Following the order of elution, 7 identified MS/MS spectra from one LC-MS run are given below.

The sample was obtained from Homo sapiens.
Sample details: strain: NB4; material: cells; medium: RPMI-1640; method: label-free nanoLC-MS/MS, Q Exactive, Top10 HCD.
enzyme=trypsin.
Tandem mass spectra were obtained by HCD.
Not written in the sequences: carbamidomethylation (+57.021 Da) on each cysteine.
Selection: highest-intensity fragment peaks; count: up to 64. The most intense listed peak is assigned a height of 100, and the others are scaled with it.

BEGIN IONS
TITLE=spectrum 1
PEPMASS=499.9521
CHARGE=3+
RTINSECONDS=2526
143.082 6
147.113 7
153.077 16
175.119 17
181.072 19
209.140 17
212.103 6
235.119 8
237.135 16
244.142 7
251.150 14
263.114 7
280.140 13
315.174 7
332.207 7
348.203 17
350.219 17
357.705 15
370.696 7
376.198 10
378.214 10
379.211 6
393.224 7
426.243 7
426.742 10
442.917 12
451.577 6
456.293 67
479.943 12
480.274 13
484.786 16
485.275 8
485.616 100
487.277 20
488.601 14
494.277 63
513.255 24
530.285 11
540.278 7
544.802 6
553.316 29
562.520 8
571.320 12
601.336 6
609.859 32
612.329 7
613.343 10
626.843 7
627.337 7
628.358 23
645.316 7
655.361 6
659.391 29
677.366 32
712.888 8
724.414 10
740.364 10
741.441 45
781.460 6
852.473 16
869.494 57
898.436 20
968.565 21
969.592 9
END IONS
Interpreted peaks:
494.28  p-NH3(3+)
869.49  y7
741.44  y6
609.86  y10(2+)
659.39  y11(2+)
553.32  y9(2+)
628.36  y5
968.57  y8
181.07  b1
209.14  int(HV-CO)
350.22  int(VLH)
153.08  a1
237.14  int(HV)
484.79  y8(2+)
251.15  int(LH)
280.14  b2
530.29  b4
426.74  b7-H2O(2+)
724.41  y6-NH3
147.11  y1
393.22  b3
370.70  b6-NH3(2+)
379.21  b6(2+)
212.10  int(PN)
544.80  y9-NH3(2+)
Candidate: [Carbamyl]-HVLHVQLNRPNK
Estimated confidence: high
Error: +1.4 ppm
Order taken from the database: N8-N11

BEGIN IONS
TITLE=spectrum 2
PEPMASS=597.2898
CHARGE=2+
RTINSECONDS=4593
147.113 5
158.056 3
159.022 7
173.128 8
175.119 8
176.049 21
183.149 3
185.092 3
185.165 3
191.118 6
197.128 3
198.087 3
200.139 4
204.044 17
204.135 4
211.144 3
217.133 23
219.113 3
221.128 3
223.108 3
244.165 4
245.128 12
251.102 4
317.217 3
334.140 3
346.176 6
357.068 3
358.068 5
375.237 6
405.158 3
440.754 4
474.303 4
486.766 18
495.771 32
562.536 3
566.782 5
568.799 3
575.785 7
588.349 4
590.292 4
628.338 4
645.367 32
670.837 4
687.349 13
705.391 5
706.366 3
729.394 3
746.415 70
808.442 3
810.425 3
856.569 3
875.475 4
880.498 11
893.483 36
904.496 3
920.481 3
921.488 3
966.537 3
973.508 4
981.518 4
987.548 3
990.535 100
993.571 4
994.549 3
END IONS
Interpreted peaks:
990.54  y9
746.42  y7
893.48  y8
645.37  y6
495.77  y9(2+)
217.13  int(PF-CO)
176.05  a1
486.77  y9-H2O(2+)
204.04  b1
245.13  int(PF)
175.12  y1
375.24  y3
346.18  int(PFT)
588.35  y5
973.51  y9-NH3
875.48  y8-H2O
628.34  y6-NH3
474.30  y4
729.39  y7-NH3
Candidate: [Carbamyl]-CPFTGNVSIR
Estimated confidence: high
Error: -0.7 ppm
Order taken from the database: S8-I9

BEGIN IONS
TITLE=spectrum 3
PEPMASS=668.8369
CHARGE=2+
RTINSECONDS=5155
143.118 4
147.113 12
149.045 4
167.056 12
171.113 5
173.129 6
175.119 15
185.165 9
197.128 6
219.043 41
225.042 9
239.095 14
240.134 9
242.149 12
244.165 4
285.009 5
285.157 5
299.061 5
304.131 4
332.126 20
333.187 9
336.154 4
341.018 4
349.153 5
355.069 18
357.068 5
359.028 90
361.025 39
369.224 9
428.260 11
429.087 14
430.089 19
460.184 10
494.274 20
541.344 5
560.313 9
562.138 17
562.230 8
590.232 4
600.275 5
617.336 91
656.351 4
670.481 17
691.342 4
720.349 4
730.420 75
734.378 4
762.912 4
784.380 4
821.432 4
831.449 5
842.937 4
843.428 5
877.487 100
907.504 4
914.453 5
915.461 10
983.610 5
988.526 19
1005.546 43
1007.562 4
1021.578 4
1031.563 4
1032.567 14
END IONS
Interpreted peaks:
877.49  y8
617.34  y6
730.42  y7
988.53  y9-H2O
175.12  y1
428.26  y4-H2O
460.18  b4
560.31  y5
333.19  y3
285.16  int(LGN)
590.23  b5-NH3
Candidate: CGLQ[Deamidated]FLGNIASR
Estimated confidence: high
Error: -1.0 ppm
Order taken from the database: C1-Q4, N8-I9, A10-S11

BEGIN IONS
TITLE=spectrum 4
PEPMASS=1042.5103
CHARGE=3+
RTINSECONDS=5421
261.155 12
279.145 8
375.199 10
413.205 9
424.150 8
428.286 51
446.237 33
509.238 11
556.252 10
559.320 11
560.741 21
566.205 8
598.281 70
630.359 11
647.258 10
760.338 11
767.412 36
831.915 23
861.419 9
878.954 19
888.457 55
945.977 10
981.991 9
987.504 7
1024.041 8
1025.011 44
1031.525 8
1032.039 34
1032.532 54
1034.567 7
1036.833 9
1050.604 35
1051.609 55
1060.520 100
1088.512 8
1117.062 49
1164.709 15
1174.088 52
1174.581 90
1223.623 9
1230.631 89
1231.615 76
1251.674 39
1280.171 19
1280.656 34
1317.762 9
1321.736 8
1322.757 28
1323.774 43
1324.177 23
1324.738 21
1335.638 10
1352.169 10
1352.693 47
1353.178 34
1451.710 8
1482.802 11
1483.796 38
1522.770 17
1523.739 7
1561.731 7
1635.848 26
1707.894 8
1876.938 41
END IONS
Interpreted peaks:
1060.52  y19(2+)
1174.58  y21(2+) isotope
1230.63  y22(2+)
888.46  y15(2+)
1174.09  y21(2+)
1117.06  y20(2+)
1025.01  y18(2+)
831.92  y14(2+)
1280.17  y23(2+)
760.34  b8-H2O
647.26  b7-H2O
1352.17  y25(2+)
945.98  y16(2+)
1451.71  y12
566.21  b6
Candidate: FGGCGSVLNIASADLPNTGRPFQCIPGYR as its M+1 isotope
Estimated confidence: fairly high
Order taken from the database: F1-C4, G5-S6, S12-A13, P16-N17, T18-R29

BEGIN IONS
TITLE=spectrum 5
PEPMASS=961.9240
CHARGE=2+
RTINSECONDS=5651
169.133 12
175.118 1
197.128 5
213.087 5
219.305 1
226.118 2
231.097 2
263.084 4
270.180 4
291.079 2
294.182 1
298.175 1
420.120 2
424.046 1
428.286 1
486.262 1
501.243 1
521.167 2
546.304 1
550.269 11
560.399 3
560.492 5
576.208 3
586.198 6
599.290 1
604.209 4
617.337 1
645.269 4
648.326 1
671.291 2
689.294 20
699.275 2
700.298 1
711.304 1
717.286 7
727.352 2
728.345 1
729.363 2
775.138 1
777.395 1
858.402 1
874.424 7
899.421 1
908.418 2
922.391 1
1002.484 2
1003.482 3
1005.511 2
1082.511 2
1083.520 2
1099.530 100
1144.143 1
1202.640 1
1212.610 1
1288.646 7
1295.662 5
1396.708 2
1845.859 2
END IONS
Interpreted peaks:
1099.53  y8
550.27  y8(2+)
874.42  y6
1295.66  y10-H2O
1002.48  y7
727.35  y5
226.12  int(PQ)
1083.52  y8-NH3 isotope
1082.51  y8-NH3
1212.61  y9
175.12  y1
648.33  y10-H2O(2+)
599.29  y4
501.24  int(PQFQ)
Candidate: [Acetyl]-CFEMTIPQFQNFYR
Estimated confidence: fairly high
Error: -8.2 ppm
Order taken from the database: C1-T5, N11-Y13

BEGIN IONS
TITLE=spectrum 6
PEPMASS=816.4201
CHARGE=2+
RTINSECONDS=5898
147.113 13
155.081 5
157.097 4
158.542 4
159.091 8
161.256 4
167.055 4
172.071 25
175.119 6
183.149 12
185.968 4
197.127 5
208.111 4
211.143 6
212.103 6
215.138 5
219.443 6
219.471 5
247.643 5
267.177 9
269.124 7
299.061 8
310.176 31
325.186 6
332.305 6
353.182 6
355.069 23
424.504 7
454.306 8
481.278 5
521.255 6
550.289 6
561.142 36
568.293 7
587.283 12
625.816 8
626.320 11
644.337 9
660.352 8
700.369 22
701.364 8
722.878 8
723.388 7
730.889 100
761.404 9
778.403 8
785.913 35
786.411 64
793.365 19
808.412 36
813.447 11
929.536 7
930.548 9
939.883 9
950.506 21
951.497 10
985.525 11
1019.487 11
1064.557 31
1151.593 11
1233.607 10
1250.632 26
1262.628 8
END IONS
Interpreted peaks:
730.89  y11(2+)
310.18  y2
1064.56  y8
1250.63  y9
172.07  b1
700.37  y5
950.51  y7
147.11  y1
587.28  y4
813.45  y6
626.32  y9(2+) isotope
1233.61  y9-NH3
761.40  int(PLWNHL)
625.82  y9(2+)
159.09  imm. W
269.12  b2
568.29  b4
Candidate: [Carbamyl]-QPLWNHLLNYYK
Estimated confidence: high
Error: +0.0 ppm
Order taken from the database: N9-Y10

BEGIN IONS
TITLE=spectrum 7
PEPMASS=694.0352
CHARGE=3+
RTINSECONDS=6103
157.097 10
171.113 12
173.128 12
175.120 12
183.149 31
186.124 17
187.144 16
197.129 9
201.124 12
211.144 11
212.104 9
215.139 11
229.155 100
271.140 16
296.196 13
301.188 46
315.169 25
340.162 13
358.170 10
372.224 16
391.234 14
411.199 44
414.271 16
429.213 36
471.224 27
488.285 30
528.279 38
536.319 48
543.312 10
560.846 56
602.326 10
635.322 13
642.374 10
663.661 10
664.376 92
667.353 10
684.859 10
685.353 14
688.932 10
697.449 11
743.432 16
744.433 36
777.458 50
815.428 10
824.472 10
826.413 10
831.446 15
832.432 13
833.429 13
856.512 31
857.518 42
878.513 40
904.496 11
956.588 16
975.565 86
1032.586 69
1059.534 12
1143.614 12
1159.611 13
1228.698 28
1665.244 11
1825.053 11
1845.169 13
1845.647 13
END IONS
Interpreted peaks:
664.38  y5
975.57  y8
1032.59  y9
777.46  y6
536.32  y4
878.51  y7
183.15  a2
488.29  y8(2+)
471.22  int(PPFE)
186.12  y3-H2O(2+)
372.22  y3-NH3
685.35  b6
832.43  b7
833.43  b7 isotope
175.12  y1
1143.61  y10-NH3
211.14  b2
667.35  b6-H2O
Candidate: LPPFETFSQGPTLQFTLR as its M+1 isotope
Estimated confidence: fairly high
Order taken from the database: L1-P2, P3-T6, S8-Q9, F15-L17